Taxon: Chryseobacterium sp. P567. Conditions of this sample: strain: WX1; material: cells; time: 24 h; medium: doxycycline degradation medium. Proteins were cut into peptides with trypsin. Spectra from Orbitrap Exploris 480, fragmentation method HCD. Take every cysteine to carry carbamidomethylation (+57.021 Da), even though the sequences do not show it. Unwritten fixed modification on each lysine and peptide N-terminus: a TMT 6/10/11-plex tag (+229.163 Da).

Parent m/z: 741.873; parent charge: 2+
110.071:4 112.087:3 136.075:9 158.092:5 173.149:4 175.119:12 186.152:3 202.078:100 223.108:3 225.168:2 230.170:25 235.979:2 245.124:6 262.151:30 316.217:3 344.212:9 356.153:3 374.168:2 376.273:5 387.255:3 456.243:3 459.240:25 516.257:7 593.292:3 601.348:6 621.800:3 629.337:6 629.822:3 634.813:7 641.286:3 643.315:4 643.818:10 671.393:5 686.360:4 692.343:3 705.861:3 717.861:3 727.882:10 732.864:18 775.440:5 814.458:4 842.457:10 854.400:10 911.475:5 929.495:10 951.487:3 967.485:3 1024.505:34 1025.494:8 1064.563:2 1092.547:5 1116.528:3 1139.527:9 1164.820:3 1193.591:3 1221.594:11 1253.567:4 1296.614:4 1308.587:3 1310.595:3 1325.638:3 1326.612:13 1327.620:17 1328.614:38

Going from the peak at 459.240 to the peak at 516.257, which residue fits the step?
The match is glycine (G): gap 57.017, residue mass 57.021.

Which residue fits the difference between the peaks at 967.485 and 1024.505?
The step is 57.020; glycine (G) has residue mass 57.021 and matches it.

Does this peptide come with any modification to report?
Negative.

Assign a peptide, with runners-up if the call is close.
1. NDGLGGVSYESR	firm, 99%

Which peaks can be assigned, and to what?
112.087 is immonium R-NH3 | 136.075 is immonium Y | 158.092 is y1-NH3 | 175.119 is y1 | 230.170 is tag ion | 245.124 is y2-NH3 | 262.151 is y2 | 316.217 is a1 | 344.212 is b1 | 374.168 is y3-NH3 | 459.240 is b2 | 516.257 is b3 | 601.348 is a4 | 629.337 is b4 | 641.286 is y5 | 686.360 is b5 | 732.864 is prec-H2O 2+ | 814.458 is a7 | 842.457 is b7 | 854.400 is y8 | 911.475 is b8-H2O | 929.495 is b8 | 967.485 is y9 | 1024.505 is y10 | 1064.563 is a9 | 1092.547 is b9 | 1139.527 is y11 | 1193.591 is a10 | 1221.594 is b10